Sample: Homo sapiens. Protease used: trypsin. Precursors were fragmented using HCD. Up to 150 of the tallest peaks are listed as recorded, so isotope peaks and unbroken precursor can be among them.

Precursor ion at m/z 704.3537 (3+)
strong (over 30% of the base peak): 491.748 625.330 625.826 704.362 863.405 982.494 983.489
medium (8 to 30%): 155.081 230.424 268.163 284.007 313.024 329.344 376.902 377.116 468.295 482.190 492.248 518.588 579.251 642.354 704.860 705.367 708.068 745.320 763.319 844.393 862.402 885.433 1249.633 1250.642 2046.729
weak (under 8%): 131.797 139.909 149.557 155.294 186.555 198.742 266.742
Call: AHGSEPPSVPGLPDQSSPVPR
Estimated confidence: 0.90
PTMs: none | Chemical formula: C91H143N27O31 | Protein: IQ domain-containing protein E (IQCE, Q6IPM2) | Residues: 567-587 | Precursor neutral mass: 2110.039 Da
Peak annotations:
y_4: 468.295
y_6: 642.354
y_8: 885.433
y_9: 982.494
y_9²⁺: 491.748
y_12: 1249.633
y_12²⁺: 625.330
b_5: 482.190
b_6: 579.251
b_9: 862.402
b_8-H2O: 745.320
b_9-H2O: 844.393
internal PG: 155.081
internal PGL: 268.163
y_9²⁺ iso1: 492.248
y_12²⁺ iso1: 625.826
y_12 iso1: 1250.642